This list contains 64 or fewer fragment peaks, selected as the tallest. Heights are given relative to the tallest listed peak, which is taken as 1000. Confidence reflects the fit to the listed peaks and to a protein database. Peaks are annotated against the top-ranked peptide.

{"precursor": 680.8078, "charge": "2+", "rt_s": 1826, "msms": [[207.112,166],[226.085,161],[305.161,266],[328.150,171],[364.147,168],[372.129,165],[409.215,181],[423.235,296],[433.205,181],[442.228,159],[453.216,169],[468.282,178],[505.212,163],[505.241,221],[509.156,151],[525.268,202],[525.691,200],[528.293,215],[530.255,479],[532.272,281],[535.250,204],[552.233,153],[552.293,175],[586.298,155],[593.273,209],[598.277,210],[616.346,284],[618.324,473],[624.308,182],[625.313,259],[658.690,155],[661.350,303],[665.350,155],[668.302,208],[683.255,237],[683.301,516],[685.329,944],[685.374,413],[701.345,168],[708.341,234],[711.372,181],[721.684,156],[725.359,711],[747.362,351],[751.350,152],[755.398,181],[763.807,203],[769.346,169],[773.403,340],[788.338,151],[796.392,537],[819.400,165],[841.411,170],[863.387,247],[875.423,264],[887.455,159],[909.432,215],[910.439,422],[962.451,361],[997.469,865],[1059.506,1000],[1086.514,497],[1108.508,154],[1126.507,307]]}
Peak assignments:
y3: 409.215
y5: 624.308
y6: 725.359
y7: 796.392
y8: 910.439
y9: 997.469
y10: 1126.507
b3: 364.147
y6-NH3: 708.341
y10-H2O: 1108.508
a2: 207.112
Suggested sequence: SFESNATSQFSR - 99%
Modified residues: none
Molecular formula: C57H85N17O22
Calculated monoisotopic mass: 1359.6055 Da
Error: -3.3 ppm
Share of listed intensity explained: 22%
Bonds covered: 7 of 11
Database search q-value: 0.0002
Observed mass: 1359.601 Da

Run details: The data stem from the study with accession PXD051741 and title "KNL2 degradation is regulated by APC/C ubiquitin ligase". Biological source: Arabidopsis thaliana. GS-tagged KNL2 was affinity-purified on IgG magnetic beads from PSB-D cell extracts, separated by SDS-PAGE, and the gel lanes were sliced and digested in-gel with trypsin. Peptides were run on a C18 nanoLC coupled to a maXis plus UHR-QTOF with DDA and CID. Recorded for this sample: extract: IgG bead affinity purification, in-gel tryptic digest. Peptides were generated by digestion with trypsin. Tandem mass spectra were obtained on maXis.